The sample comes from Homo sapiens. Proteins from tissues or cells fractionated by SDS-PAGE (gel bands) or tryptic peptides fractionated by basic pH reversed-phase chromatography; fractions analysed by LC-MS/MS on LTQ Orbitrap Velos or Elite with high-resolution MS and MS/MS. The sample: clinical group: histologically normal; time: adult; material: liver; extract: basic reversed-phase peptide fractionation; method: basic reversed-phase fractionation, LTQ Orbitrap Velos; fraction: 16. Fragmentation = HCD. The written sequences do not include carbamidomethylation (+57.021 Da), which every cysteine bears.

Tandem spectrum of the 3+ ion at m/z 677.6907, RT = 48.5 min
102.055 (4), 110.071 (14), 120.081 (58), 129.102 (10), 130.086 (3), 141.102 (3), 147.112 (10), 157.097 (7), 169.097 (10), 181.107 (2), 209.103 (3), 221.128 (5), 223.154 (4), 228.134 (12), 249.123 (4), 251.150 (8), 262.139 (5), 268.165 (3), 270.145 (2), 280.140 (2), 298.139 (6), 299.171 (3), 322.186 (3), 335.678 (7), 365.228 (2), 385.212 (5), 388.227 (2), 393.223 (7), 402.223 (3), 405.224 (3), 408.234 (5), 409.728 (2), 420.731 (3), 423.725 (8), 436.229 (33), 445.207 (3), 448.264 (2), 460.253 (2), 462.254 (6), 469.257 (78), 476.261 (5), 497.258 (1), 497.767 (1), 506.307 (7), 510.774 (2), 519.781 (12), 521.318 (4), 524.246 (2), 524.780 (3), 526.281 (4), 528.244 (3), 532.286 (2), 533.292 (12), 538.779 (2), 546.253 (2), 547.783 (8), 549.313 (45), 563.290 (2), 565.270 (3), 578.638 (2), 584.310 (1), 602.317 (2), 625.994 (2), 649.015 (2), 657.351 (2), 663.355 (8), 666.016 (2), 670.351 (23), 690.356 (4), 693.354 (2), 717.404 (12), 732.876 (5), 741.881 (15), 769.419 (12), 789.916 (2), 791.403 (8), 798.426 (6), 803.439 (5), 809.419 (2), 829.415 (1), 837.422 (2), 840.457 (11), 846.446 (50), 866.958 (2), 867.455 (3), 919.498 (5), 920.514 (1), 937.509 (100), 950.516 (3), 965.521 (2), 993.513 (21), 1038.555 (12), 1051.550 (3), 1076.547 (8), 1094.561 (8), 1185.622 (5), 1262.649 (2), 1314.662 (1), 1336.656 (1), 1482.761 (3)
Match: (+43.01)-LAAHLPAEFTPAVHASLDK, 99%
Formula: C92H143N25O27
Share of listed intensity explained: 90%
Protein's organism: Homo sapiens
Measured neutral mass: 2030.050 Da
Order not shown by the fragments: S16-L17
Assignments: y_1 +K 147.112, y_2 +D 262.139, y_4 +SL 462.254, y_5 +A 533.292, y_6 +H 670.351, y_6++ 335.678, y_7 +V 769.419, y_7++ 385.212, y_8 +A 840.457, y_8++ 420.731, y_9 +P 937.509, y_9++ 469.257, y_10 +T 1038.555, y_10++ 519.781, y_11 +F 1185.622, y_12 +E 1314.662, y_13++ +A 693.354, y_14 +P 1482.761, y_14++ 741.881, y_15++ +L 798.426, y_16++ +H 866.958, b_1 +(+43.01)-L 157.097, b_2 +A 228.134, b_3 +A 299.171, b_4 +H 436.229, b_5 +L 549.313, b_7 +PA 717.404, b_8 +E 846.446, b_8++ 423.725, b_9 +F 993.513, b_9++ 497.258, b_10 +T 1094.561, b_10++ 547.783, b_12 +PA 1262.649, y_1-NH3 130.086, y_9-H2O 919.498, y_9-H2O++ 460.253, y_10-H2O++ 510.774, y_11-H2O++ 584.310, y_14-H2O++ 732.876, y_15-NH3++ 789.916, b_10-H2O 1076.547, b_10-H2O++ 538.779, a_1 129.102, a_4 408.234, a_5 521.318, a_9 965.521, int. PA-CO 141.102, int. PA 169.097, int. AH-CO 181.107, int. AH 209.103, int. FT-CO 221.128, int. HL-CO 223.154, int. FT 249.123, int. HL 251.150, int. PAV 268.165, int. TPA 270.145, int. AAH 280.140, int. PAE 298.139, int. AHL 322.186, int. AAHL 393.223, int. PAVH 405.224, int. PAEF 445.207, int. PAVHA 476.261, int. PAEFT 546.253, int. PAVHAS 563.290, immonium E 102.055, immonium H 110.071, immonium F 120.081, y_16++ iso1 867.455